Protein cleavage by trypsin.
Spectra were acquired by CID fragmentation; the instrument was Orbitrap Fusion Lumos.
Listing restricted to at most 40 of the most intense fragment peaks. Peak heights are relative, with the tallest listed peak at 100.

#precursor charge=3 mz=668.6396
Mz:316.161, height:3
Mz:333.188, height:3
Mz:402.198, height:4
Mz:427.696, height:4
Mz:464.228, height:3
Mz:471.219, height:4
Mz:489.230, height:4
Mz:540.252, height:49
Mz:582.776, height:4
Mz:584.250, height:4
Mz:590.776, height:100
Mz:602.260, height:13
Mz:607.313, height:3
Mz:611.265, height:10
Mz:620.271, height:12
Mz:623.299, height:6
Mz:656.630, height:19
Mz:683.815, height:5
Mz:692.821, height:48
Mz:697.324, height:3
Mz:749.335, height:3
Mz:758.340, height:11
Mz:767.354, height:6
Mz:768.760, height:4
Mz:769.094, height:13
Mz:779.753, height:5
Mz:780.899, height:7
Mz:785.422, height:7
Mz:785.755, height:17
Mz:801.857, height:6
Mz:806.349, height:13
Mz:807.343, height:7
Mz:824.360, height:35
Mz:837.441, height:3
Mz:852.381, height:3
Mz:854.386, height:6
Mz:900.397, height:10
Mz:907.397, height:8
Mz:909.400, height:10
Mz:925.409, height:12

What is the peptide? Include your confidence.
SVNTSMGFTPQSGVM[Oxidation]MGTR (0.95)

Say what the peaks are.
- y3, 333.188
- y4, 464.228
- y5, 611.265
- y7, 767.354
- y8, 854.386
- y8(2+), 427.696
- y10(2+), 540.252
- y11(2+), 590.776
- y13(2+), 692.821
- y14(2+), 758.340
- y15(2+), 801.857
- y16(2+), 852.381
- y17(2+), 909.400
- b4, 402.198
- b5, 489.230
- b6, 620.271
- b8, 824.360
- b9, 925.409
- y3-NH3, 316.161
- y13-H2O(2+), 683.815
- y17-H2O(2+), 900.397
- b5-H2O, 471.219
- b6-H2O, 602.260
- b8-H2O, 806.349
- b9-H2O, 907.397

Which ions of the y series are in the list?
y3, y4, y5, y7, y8, y10, y11, y13, y14, y15, y16 and y17.

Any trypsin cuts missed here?
No, none.